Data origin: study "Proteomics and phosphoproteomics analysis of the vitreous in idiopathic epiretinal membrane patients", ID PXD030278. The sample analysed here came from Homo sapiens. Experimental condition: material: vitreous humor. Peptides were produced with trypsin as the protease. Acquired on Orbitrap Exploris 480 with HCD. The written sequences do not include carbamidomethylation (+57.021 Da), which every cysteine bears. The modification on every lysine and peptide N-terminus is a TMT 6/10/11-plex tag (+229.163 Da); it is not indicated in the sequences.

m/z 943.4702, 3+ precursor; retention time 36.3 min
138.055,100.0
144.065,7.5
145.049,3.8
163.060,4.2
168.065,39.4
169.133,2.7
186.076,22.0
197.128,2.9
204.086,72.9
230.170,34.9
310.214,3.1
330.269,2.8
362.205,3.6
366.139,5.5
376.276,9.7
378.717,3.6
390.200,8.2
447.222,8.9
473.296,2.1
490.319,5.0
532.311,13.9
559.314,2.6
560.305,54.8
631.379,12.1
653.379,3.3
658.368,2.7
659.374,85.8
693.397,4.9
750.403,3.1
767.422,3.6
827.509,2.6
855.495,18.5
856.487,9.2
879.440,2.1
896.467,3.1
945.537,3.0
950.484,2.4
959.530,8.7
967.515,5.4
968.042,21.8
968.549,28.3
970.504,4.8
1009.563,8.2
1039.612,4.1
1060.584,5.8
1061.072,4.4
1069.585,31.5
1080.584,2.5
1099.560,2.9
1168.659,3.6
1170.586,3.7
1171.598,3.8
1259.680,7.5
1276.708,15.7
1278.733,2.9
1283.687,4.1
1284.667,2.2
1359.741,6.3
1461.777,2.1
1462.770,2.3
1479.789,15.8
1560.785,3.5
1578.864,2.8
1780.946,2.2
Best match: CGLVPVLAENYN[Glycan:HexNAc2Hex3]K as its M+1 isotope
ID confidence: 0.90
Formula: C115[13C]8H201N21[15N]2O49S
Calculated mass: 2826.3873 Da
Share of listed intensity explained: 83%
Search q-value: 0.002
Protein's organism: Homo sapiens
Neutral mass: 2827.389 Da (M+1 peak)
Order not fixed by the main ion series: P5-V6, L7-A8
Interpreted peaks: 376.276 y1 +K; 490.319 y2 +N; 653.379 y3 +Y; 767.422 y4 +N; 896.467 y5 +E; 1080.584 y7 +LA; 1276.708 y9 +PV; 390.200 b1 +C; 447.222 b2 +G; 560.305 b3 +L; 659.374 b4 +V; 855.495 b6 +PV; 1039.612 b8 +LA; 1168.659 b9 +E; 473.296 y2-NH3; 750.403 y4-NH3; 879.440 y5-NH3; 950.484 y6-NH3; 1259.680 y9-NH3; 362.205 a1; 532.311 a3; 631.379 a4; 138.055 HexNAc fragment; 144.065 HexNAc fragment; 168.065 HexNAc-2H2O; 186.076 HexNAc-H2O; 204.086 HexNAc; 366.139 HexHexNAc; 968.042 Y0²⁺; 1069.585 Y1²⁺; 169.133 int(VP-CO); 197.128 int(VP); 310.214 int(LVP); 230.170 cleaved tag; 968.549 Y0²⁺+i